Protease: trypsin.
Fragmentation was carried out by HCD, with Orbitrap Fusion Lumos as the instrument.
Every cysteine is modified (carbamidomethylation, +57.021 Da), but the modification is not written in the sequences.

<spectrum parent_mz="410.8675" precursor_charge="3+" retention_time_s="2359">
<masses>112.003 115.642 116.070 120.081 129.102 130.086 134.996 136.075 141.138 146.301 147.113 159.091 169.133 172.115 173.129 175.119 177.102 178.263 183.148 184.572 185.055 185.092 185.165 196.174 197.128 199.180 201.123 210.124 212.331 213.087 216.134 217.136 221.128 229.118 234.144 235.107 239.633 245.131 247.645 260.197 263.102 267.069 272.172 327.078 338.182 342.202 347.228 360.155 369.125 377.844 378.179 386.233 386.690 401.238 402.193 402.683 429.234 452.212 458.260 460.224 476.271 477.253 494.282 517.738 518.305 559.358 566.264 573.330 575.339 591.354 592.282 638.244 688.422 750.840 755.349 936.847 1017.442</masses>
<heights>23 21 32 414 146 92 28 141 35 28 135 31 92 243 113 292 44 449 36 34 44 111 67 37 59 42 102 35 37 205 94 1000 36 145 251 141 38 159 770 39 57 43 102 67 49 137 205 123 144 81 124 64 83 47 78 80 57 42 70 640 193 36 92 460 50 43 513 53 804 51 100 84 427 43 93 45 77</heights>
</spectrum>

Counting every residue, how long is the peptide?
The peptide is 9 residues long.

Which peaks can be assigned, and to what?
imm. F	120.081
imm. Y	136.075
a(2)	169.133
y(1)	175.119
b(2)	197.128
y(3)++	247.645
PDF internal	360.155
y(8)+++	377.844
y(5)-NH3++	378.179
y(5)++	386.690
y(6)++	460.224
y(3)-H2O	476.271
y(3)-NH3	477.253
y(3)	494.282
y(7)++	517.738
y(8)++	566.264
y(4)-NH3	592.282
PDFYD internal	638.244
y(5)-NH3	755.349
y(7)-NH3	1017.442

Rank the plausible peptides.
{"VPDFYDYRR": "99%"}